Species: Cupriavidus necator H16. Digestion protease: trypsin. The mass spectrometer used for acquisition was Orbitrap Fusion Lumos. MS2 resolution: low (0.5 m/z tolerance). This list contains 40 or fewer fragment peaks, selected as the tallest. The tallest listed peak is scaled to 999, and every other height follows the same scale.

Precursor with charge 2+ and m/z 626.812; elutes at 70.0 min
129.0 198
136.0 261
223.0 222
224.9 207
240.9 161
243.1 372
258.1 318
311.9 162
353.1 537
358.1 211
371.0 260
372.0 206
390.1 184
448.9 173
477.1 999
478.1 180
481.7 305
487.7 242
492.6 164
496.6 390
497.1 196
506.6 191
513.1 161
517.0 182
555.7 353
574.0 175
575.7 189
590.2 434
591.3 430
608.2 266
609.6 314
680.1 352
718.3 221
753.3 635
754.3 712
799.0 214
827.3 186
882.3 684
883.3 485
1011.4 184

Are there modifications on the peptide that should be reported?
No, nothing to report.

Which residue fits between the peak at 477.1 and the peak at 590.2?
The gap comes to 113.1. The residue that fits is leucine or isoleucine (L/I), residue mass 113.1.

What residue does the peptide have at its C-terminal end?
Arginine [R].

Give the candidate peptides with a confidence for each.
ELQEYISTGGR (confidence 99%)

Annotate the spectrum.
immonium Y at 136.0 | b2-H2O+ at 224.9 | b2+ at 243.1 | b3-H2O+ at 353.1 | b3+ at 371.0 | y4+ at 390.1 | y5+ at 477.1 | y5+ iso1 at 478.1 | y6+ at 590.2 | y7+ at 753.3 | y8+ at 882.3 | y8+ iso1 at 883.3

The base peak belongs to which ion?
m/z 477.1 corresponds to y5+, i.e. the last 5 residues (STGGR), charge 1+.

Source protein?
Cyclic nucleotide-binding domain-containing protein (hoxI, Q79IN9), residues 154 to 164.

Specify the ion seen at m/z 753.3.
That's y7+ at m/z 753.3, in other words the last 7 residues (YISTGGR), charge 1+.

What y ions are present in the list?
y4, y5, y6, y7 and y8.